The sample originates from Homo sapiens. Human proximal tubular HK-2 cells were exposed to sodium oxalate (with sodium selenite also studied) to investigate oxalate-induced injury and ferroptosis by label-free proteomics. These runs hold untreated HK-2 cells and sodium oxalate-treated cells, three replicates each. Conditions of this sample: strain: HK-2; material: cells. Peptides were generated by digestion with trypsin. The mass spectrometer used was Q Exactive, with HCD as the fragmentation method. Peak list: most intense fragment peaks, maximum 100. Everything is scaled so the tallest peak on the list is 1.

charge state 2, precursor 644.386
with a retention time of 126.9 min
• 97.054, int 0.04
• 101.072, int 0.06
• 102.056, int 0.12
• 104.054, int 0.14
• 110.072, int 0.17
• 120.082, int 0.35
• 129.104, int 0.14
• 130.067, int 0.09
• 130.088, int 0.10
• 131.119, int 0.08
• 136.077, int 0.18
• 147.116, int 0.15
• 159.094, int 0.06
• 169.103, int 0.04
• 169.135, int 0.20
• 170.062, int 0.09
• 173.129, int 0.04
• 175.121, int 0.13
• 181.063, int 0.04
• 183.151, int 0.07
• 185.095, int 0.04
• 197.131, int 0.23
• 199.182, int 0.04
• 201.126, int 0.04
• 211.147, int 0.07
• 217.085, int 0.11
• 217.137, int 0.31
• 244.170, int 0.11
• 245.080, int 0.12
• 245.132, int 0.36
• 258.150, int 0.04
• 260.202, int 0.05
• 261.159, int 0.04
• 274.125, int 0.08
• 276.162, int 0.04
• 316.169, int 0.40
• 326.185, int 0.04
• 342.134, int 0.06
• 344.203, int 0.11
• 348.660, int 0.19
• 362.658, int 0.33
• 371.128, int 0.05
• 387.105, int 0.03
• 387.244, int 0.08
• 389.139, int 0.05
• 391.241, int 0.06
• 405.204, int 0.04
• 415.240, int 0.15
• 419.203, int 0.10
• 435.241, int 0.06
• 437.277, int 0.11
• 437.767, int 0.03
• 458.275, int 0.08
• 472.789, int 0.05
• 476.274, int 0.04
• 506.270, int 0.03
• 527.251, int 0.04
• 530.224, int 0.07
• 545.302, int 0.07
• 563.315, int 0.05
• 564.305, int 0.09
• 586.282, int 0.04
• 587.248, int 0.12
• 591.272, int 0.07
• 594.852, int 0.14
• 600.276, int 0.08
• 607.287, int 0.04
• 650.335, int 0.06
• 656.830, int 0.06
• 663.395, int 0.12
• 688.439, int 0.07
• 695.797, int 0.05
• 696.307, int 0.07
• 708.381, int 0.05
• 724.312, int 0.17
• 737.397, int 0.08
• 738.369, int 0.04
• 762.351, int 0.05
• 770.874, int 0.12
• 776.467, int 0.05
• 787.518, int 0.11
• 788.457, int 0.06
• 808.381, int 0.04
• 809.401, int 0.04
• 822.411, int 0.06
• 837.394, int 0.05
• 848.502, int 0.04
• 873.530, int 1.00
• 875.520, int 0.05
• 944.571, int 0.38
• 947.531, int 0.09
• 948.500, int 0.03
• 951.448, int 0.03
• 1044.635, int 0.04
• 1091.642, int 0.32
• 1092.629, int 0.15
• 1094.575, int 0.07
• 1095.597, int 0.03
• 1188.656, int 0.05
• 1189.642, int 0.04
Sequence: VPFAPIVFIER (prob. 0.99)
PTMs: none | Molecular formula: C64H98N14O14 | Calculated mass: 1286.7387 Da | Share of listed intensity explained: 38% | Backbone bonds with an ion: 7 of 10 | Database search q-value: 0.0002 | Taxon: Homo sapiens | Neutral mass: 1286.757 Da | Specificity: one end was not made by the enzyme
Fragment matches: immonium E = 102.056, immonium F = 120.082, a_2+ = 169.135, y_1+ = 175.121, b_2+ = 197.131, int(PFA) = 316.169, b_3-H2O+ = 326.185, b_3+ = 344.203, a_4+ = 387.244, b_4+ = 415.240, y_7++ = 437.277, y_8++ = 472.789, y_10++ = 594.852, y_5+ = 663.395, y_6+ = 776.467, y_7+ = 873.530, y_8+ = 944.571, y_9+ = 1091.642